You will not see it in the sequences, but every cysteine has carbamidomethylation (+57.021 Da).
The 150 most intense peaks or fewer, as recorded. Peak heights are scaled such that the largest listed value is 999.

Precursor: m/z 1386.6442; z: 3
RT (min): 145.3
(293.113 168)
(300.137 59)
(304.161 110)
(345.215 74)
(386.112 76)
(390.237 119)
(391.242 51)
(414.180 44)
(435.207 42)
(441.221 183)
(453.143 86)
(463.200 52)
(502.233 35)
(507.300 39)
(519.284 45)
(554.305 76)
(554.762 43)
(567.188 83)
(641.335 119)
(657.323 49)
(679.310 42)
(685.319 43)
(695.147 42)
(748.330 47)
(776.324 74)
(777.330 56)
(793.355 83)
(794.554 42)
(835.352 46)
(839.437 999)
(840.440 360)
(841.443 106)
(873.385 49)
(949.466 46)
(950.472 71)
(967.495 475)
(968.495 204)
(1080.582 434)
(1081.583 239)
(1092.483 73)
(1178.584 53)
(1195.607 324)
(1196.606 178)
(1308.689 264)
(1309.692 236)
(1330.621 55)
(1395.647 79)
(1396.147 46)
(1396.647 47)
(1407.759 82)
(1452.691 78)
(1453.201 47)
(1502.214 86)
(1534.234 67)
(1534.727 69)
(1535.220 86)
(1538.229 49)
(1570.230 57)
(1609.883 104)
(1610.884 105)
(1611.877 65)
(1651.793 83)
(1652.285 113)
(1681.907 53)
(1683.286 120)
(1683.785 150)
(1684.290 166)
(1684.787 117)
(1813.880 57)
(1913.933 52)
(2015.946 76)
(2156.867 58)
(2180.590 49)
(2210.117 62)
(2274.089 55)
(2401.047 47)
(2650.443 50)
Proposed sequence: LLYECNPMAYIMEQAGGMATTGSM[Oxidation]NVLDIQPTSIHER
Conf.: 75%
Alternatives: LLYECNPMAYIMEQAGGM[Oxidation]ATTGSMNVLDIQPTSIHER, 15%; LLYECNPMAYIM[Oxidation]EQAGGMATTGSMNVLDIQPTSIHER, 5%
Species: Sparus aurata
Neutral mass: 4156.911 Da
What each peak is, assuming the first:
- 839.437: y7
- 967.495: y8
- 1080.582: y9
- 840.440: y7 M+1
- 1195.607: y10
- 1308.689: y11
- 1081.583: y9 M+1
- 1309.692: y11 M+1
- 968.495: y8 M+1
- 441.221: y3
- 1196.606: y10 M+1
- 293.113: int(YE)
- 1684.290: y31++ M+2
- 1683.785: y31++ M+1
- 1683.286: y31++
- 641.335: y5
- 390.237: b3
- 1684.787: y31++ M+3
- 304.161: y2
- 841.443: y7 M+2
- 453.143: int(YEC)
- 1651.793: y14-NH3
- 793.355: b6
- 567.188: int(YECN)
- 1407.759: y12
- 1395.647: y26++
- 554.305: y4
- 776.324: b6-NH3
- 1092.483: b9
- 950.472: y8-NH3
- 300.137: int(PMA)
- 777.330: b6-NH3 M+1
- 2274.089: y21
- 1178.584: y10-NH3
- 463.200: int(PMAY)
- 1913.933: y17
- 391.242: b3 M+1
- 873.385: b7-NH3
- 1396.647: y26++ M+2
- 1396.147: y26++ M+1
- 519.284: b4
- 414.180: int(NPMA)
- 679.310: b5
- 502.233: int(IMEQ)

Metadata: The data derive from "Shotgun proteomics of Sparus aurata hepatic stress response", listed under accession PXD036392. organism=Sparus aurata. Sample conditions: material: liver; trial: net handling; time: 45 days. Digestion enzyme: trypsin. Recorded on Q Exactive.